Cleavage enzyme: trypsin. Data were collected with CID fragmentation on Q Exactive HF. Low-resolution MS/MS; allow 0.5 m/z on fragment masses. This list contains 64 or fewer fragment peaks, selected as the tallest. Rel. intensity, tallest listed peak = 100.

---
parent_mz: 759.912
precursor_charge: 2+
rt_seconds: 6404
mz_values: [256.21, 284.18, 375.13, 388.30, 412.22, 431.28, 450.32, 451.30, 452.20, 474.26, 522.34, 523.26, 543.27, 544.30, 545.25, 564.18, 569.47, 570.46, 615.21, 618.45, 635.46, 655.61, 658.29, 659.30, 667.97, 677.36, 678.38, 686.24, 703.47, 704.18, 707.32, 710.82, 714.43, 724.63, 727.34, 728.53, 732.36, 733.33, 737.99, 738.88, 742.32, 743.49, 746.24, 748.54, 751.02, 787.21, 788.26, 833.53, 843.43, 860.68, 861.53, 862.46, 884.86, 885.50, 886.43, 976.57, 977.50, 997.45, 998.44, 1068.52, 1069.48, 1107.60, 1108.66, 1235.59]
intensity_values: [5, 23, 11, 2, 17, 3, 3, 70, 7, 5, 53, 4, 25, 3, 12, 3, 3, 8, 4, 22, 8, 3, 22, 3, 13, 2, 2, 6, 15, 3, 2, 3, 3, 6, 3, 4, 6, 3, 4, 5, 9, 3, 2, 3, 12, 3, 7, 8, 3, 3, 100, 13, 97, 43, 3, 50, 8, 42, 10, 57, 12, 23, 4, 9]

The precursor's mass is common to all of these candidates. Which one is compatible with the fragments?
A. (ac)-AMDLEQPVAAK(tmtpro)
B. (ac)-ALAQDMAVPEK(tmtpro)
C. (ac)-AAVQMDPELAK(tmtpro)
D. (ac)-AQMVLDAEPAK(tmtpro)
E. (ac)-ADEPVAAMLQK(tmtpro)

The peptide is (ac)-AAVQMDPELAK(tmtpro) (C). Matching the b and y ions to the spectrum gives 5 for A, 5 for B, 18 for C, 6 for D and 3 for E.

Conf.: almost certain
Fragment ions:
  256.21 a_3
  284.18 b_3
  412.22 b_4
  431.28 y_5^2
  451.30 y_1
  452.20 y_1 13C
  522.34 y_2
  523.26 y_2 13C
  543.27 b_5
  544.30 b_5 13C
  545.25 y_7-18^2
  618.45 y_3-17 or y_8^2
  635.46 y_3
  658.29 b_6
  659.30 b_6 13C
  667.97 y_9^2
  703.47 y_10^2
  727.34 a_7
  751.02 p-18^2
  843.43 y_5-18
  861.53 y_5
  862.46 y_5 13C
  976.57 y_6
  977.50 y_6 13C
  997.45 b_9
  998.44 b_9 13C
  1068.52 b_10
  1069.48 b_10 13C
  1107.60 y_7
  1108.66 y_7 13C
  1235.59 y_8